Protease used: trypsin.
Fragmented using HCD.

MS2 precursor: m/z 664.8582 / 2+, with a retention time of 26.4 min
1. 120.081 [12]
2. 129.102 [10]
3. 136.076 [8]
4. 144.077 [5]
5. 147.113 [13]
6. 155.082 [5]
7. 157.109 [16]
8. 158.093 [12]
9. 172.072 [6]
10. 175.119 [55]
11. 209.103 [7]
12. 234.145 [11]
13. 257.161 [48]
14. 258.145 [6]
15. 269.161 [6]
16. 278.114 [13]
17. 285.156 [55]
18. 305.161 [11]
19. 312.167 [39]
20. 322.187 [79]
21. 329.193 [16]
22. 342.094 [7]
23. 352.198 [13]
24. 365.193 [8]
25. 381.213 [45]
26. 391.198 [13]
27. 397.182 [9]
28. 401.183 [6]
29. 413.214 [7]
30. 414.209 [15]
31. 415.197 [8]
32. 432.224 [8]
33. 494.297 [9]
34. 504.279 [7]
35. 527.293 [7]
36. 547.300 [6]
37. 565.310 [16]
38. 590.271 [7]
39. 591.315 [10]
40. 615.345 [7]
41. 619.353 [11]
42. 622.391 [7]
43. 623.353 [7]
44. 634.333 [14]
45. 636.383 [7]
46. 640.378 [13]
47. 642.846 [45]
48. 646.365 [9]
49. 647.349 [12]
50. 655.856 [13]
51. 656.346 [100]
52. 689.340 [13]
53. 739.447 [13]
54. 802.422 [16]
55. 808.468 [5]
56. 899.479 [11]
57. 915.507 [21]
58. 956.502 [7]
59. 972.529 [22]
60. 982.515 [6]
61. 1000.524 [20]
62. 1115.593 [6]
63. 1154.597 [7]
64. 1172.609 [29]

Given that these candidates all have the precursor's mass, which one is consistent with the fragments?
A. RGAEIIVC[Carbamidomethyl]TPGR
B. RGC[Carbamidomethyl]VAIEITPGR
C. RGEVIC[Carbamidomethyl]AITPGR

A, RGAEIIVC[Carbamidomethyl]TPGR.

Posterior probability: 0.99
Fragment ions: p-NH3++ 656.346 | y1+ 175.119 | y3-NH3+ 312.167 | y11+ 1172.609 | a9+ 972.529 | y8+ 915.507 | b9+ 1000.524 | y7+ 802.422 | y3+ 329.193 | y1-H2O+ 157.109 | b4+ 414.209 | b7+ 739.447 | b6+ 640.378 | p-H2O++ 655.856 | y6+ 689.340 | y1-NH3+ 158.093 | b8+ 899.479 | b4-NH3+ 397.182 | b11+ 1154.597 | b5+ 527.293 | y4-NH3+ 413.214 | b6-NH3+ 623.353 | y5+ 590.271 | y10+ 1115.593 | b9-H2O+ 982.515 | int(PG) 155.082